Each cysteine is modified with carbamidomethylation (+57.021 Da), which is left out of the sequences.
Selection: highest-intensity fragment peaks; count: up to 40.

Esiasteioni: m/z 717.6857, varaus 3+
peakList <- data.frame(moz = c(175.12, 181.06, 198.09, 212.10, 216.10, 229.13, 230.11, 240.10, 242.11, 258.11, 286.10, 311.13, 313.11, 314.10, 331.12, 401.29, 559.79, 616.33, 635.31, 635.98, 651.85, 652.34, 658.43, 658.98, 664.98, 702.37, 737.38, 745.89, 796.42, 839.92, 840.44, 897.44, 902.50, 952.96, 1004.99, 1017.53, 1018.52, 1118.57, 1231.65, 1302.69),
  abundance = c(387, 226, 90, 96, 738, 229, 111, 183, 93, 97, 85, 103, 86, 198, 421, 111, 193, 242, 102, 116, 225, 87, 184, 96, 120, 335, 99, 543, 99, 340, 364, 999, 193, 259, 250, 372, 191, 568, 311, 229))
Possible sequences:
- AASQDSTSTALTDEDKEILR, probability 99%
Molecular formula: C87H147N25O38
Error: +0.6 ppm
Bond coverage: 15 of 19
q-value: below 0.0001
Observed mass: 2150.035 Da
Stretches of unproven order: E14-D15, K16-E17
Labelled peaks: 175.12: y1, 198.09: SQ-18 internal, 212.10: b3-18, 216.10: SQ internal, 230.11: b3, 313.11: SQD-18 internal, 331.12: SQD internal, 401.29: y3, 559.79: y9^2+, 616.33: y10^2+, 651.85: y11^2+, 658.43: y5, 702.37: y12^2+, 737.38: y13-17^2+, 745.89: y13^2+, 796.42: y14^2+, 839.92: y15^2+, 897.44: y16^2+, 902.50: y7, 952.96: y17-17^2+, 1004.99: y18^2+, 1017.53: y8, 1118.57: y9, 1231.65: y10, 1302.69: y11

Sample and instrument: The sample was obtained from Trichoplax sp. H2. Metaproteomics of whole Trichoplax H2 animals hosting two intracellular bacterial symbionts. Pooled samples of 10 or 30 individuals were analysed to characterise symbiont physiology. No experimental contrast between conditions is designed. Sample details: material: whole animals. Cleavage enzyme: trypsin. Data were collected with HCD fragmentation on Q Exactive.